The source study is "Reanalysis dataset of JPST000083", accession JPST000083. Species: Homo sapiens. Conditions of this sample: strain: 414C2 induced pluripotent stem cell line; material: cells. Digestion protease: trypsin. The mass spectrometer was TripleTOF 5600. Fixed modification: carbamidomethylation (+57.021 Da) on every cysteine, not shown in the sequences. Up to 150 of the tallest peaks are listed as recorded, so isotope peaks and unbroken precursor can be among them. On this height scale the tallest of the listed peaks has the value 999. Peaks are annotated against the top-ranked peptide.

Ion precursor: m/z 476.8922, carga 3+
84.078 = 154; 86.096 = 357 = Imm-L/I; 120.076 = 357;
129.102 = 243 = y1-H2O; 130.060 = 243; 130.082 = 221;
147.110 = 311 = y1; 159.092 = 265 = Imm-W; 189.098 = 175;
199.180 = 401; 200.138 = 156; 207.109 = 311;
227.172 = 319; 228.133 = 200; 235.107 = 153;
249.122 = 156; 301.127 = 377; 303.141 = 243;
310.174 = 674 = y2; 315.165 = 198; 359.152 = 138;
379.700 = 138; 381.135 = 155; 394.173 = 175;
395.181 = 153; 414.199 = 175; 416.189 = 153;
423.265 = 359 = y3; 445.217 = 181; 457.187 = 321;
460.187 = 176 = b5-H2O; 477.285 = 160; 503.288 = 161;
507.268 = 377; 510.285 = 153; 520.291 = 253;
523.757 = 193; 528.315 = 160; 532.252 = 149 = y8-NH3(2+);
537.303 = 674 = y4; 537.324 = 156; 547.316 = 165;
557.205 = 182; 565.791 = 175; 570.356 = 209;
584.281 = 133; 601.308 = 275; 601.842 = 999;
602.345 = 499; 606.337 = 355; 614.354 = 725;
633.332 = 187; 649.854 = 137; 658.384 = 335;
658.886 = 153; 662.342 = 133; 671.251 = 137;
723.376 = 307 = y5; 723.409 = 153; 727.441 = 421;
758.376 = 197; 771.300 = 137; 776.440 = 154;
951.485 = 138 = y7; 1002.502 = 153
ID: GGSFENNWNIYK - very strong
Modified residues: none | Formula: C65H89N17O20 | Calculated mass: 1427.6470 Da | Explained intensity: 22% | Bonds covered: 6 of 11 | Protein's organism: Homo sapiens | Precursor neutral mass: 1427.655 Da | Stretches of unproven order: G1-E5